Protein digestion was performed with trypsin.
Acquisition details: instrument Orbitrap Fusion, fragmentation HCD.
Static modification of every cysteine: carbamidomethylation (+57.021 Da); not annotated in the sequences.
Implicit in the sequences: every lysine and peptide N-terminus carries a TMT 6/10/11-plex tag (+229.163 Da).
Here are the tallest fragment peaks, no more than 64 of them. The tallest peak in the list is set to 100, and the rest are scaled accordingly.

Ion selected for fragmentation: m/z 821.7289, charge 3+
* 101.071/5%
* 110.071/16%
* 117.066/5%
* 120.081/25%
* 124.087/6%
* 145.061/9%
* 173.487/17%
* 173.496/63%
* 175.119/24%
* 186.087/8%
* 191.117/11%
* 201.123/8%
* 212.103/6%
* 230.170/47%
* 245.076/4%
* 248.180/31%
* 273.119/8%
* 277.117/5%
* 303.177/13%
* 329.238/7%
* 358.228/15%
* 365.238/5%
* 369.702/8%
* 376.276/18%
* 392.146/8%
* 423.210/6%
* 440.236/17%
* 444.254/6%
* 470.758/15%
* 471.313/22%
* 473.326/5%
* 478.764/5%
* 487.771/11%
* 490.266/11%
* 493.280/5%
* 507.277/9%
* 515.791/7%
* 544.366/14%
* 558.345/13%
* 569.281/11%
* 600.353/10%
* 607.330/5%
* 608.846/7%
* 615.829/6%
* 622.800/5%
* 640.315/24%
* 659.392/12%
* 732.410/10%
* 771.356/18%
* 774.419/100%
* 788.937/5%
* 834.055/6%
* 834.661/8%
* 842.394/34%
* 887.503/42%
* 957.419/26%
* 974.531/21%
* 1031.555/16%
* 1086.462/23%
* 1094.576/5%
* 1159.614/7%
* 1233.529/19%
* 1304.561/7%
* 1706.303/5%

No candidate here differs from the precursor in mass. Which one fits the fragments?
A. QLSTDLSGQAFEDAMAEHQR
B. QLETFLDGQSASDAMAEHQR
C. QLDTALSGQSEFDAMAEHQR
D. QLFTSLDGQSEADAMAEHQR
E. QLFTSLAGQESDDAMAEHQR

Option A. Matched b and y ions stand at 20 for A, 11 for B, 11 for C, 10 for D and 10 for E.

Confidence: very strong
Annotated peaks: {"101.07": "imm(Q)", "110.07": "imm(H)", "117.07": "internal SG-CO", "120.08": "imm(F)", "145.06": "internal SG", "175.12": "y1", "186.09": "internal GQ", "201.12": "internal LS", "230.17": "cleaved tag", "245.08": "internal ED", "273.12": "internal SGQ", "277.12": "internal FE", "303.18": "y2", "358.23": "b1", "392.15": "internal FED", "423.21": "y3-NH3", "440.24": "y3", "471.31": "b2", "558.35": "b3", "569.28": "y4", "640.32": "y5", "659.39": "b4", "771.36": "y6", "774.42": "b5", "842.39": "y7", "887.50": "b6", "957.42": "y8", "974.53": "b7", "1031.56": "b8", "1086.46": "y9", "1159.61": "b9", "1233.53": "y10", "1304.56": "y11"}